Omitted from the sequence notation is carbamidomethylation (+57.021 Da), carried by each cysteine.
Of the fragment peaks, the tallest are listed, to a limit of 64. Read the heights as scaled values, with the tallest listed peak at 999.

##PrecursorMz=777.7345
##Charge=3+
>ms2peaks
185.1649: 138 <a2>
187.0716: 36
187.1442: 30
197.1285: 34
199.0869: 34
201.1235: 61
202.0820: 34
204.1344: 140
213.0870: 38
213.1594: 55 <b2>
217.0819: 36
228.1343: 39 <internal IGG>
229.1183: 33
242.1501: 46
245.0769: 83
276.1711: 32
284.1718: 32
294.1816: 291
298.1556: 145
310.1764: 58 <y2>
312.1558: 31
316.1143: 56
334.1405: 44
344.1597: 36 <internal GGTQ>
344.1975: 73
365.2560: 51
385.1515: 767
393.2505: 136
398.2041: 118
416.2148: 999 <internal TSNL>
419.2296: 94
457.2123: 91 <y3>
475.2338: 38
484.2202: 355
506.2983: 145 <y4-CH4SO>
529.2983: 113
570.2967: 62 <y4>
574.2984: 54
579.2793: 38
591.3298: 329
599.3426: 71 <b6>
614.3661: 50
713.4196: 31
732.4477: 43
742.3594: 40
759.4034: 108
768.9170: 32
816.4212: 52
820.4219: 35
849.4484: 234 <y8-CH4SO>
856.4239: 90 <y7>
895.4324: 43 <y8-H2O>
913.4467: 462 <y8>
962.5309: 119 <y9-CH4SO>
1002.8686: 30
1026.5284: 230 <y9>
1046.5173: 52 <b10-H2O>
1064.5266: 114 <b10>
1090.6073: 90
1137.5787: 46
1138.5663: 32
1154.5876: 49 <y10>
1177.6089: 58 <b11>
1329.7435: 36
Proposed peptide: VLGTDIYTSNLQIGGTQIM(ox)YK (confidence 0.99)
PTMs: oxidation on M19 | Monoisotopic mass: 2330.1828 Da | Mass error: -0.5 ppm | Bonds covered: 10 of 20 | Protein: Acetyl-CoA carboxylase, mitochondrial (HFA1, P32874) | Location: 1810-1830 | Observed mass: 2330.182 Da | Order not fixed by the main ion series: V1-L2, G3-I6, Y7-N10, G15-Q17, Y20-K21

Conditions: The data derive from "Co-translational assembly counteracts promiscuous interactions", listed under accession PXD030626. organism=Saccharomyces cerevisiae. The study asks whether structural motifs in yeast nucleoporins drive co-translational assembly of nuclear pore subcomplexes. Quantitative mass spectrometry of StrepII-tagged Nsp1 pull-downs compared complex composition between Nup57 wild-type and Nup57 mutant strains (alpha-beta domain deletion and CCS1 chimeras with Nup82). Sample details: material: affinity pull-down eluate. Digestion: trypsin. Measured on Orbitrap Fusion Lumos. Fragments with a clear isotope pattern were recalculated as singly charged ions.